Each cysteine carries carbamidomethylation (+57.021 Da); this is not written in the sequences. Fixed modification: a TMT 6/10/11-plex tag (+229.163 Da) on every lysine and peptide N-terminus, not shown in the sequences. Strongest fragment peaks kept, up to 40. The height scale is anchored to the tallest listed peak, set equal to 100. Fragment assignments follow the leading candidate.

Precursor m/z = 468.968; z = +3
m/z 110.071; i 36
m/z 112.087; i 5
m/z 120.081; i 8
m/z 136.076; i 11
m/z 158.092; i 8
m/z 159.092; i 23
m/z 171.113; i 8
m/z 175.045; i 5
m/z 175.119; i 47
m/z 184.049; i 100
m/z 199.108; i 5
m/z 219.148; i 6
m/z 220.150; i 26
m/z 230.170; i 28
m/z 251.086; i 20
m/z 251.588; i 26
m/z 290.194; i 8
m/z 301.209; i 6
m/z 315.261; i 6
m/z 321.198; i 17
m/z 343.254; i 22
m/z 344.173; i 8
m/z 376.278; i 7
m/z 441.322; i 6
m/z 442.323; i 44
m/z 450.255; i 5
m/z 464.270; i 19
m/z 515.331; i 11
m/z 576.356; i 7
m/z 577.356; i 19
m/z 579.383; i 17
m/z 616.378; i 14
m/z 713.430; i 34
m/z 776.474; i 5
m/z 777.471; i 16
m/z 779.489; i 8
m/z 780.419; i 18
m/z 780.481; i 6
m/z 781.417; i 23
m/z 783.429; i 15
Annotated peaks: imm. H at 110.071, imm. R-NH3 at 112.087, y1-NH3 at 158.092, y1 at 175.119, cleaved tag at 230.170, b3(2+) at 290.194, a1 at 315.261, b1 at 343.254, b2 at 442.323, y5 at 515.331, b3 at 579.383, y6 at 616.378, y7 at 713.430
Candidates:
  IVHLPTGLAVR, probability 99%
Modified residues: only the fixed ones | Intensity explained: 40% | Bonds covered: 7 of 10 | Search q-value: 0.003 | Neutral mass: 1403.882 Da | Order not fixed by the main ion series: G7-V10

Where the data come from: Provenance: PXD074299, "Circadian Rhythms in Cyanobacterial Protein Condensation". Organism of origin: Synechococcus elongatus PCC 7942 = FACHB-805. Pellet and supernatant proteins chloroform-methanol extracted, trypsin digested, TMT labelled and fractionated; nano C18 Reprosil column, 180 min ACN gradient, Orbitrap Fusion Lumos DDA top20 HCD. The digestion used trypsin. Which instrument and fragmentation? Orbitrap Fusion Lumos and HCD.